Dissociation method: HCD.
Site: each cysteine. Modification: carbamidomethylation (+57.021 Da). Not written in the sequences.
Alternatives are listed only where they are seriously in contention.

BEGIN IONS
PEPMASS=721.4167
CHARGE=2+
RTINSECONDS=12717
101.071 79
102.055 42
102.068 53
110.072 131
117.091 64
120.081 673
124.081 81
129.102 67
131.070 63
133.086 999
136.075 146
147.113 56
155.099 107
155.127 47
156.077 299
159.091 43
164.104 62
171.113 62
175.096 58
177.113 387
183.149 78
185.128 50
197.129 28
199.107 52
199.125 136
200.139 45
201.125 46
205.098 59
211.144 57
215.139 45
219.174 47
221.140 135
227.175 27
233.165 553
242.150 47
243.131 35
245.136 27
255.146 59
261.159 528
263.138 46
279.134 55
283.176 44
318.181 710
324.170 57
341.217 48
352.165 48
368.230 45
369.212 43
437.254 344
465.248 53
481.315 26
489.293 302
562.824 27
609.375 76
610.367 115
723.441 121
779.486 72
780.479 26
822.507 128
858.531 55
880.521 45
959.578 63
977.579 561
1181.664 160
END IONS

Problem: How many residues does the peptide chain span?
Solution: 14 residues.

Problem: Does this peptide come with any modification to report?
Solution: No reportable modification.

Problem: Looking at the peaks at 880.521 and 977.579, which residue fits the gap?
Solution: Spacing 97.058 -> proline (P), residue mass 97.053.

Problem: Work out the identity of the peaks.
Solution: b3 = 318.181, imm. F = 120.081, y10 = 977.579, a2 = 233.165, b2 = 261.159, a4 = 437.254, y10(2+) = 489.293, y1 = 156.077, y12 = 1181.664, imm. H = 110.072, y6 = 609.375, y8 = 779.486, y10-H2O = 959.578, int(GL) = 171.113, y2 = 255.146, int(FG) = 205.098, b4 = 465.248, int(PT) = 199.107, int(AL) = 185.128, int(FGF) = 352.165, int(LGA) = 242.150, y3 = 368.230, y9 = 880.521, int(PTGL) = 369.212, y11(2+) = 562.824, int(LL) = 227.175, y4 = 481.315

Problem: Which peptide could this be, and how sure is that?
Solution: IFGFPTGLGALLVH
Confidence: firm
Close rivals: none found

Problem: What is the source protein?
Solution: Molybdenum cofactor sulfurase (MOCOS, Q96EN8), residues 265 to 278.

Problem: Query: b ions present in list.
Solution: b2, b3 and b4.